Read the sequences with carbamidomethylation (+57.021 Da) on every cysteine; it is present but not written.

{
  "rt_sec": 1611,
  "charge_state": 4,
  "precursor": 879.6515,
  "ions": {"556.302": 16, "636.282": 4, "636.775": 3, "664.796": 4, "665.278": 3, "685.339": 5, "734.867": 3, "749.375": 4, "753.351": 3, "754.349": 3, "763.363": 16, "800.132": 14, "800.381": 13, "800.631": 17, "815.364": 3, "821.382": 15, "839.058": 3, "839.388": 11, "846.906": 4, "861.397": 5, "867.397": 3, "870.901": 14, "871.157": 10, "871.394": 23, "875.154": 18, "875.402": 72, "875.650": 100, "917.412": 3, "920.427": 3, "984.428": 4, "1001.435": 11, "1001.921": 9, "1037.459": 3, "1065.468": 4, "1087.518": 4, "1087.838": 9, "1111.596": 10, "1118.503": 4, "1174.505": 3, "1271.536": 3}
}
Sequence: QQEKEDKDEKKKGEDEDKGPPCGPVNCNEK
Estimated confidence: 60%
Also possible: nothing close
Observed mass: 3514.577 Da
Interpreted peaks: y11(2+) = 636.28, y12(2+) = 664.80, b11-NH3(2+) = 685.34, b12-NH3(2+) = 749.38, y20(3+) = 753.35, y22(3+) = 839.06, prec-H2O(4+) = 875.15, prec-NH3(4+) = 875.40, prec-NH3(4+) isotope = 875.65, y8 = 917.41, b8-NH3 = 984.43, b8 = 1001.44, y19(2+) = 1065.47, y10 = 1174.51, y11 = 1271.54

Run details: Sample origin: Homo sapiens. Sample conditions: material: lung tissue; clinical group: adjacent non-malignant lung tissue; method: nanoLC-MS/MS, Q Exactive Plus, data-dependent, label-free. Protein cleavage by trypsin. Fragmentation mode: HCD.